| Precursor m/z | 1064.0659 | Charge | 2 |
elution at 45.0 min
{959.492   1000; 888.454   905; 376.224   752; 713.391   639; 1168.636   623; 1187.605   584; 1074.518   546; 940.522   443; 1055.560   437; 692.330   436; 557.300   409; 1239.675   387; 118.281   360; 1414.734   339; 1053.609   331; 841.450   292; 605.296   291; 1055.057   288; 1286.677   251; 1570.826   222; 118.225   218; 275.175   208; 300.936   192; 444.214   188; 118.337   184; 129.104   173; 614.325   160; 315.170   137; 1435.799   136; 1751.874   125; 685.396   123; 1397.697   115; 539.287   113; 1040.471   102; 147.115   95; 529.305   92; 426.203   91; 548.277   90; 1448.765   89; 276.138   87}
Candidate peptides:
1. KGEELGVQVIDAPVSGGDTGAK	confident
Modifications: none; Formula: C90H151N25O34; Error: +14.9 ppm; Cleavages seen: 16 of 21
What each peak is:
* 129.104 = y1-H2O
* 147.115 = y1
* 275.175 = y3
* 315.170 = b3
* 376.224 = y4
* 426.203 = b4-H2O
* 444.214 = b4
* 529.305 = a5
* 539.287 = b5-H2O
* 548.277 = y6
* 557.300 = b5
* 605.296 = y7
* 614.325 = b6
* 685.396 = a7
* 692.330 = y8
* 713.391 = b7
* 841.450 = b8
* 888.454 = y10
* 940.522 = b9
* 959.492 = y11
* 1053.609 = b10
* 1055.057 = precursor-H2O++
* 1055.560 = precursor-NH3++
* 1074.518 = y12
* 1168.636 = b11
* 1187.605 = y13
* 1239.675 = b12
* 1286.677 = y14
* 1397.697 = y15-NH3
* 1414.734 = y15
* 1435.799 = b14
* 1570.826 = y17

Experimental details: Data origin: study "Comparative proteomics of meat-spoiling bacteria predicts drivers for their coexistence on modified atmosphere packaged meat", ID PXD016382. Recorded for this sample: material: bacterial cells; medium: meat simulation medium; time: exponential growth phase. Peptides were produced with trypsin as the protease. Which instrument and fragmentation? Q Exactive HF-X and HCD.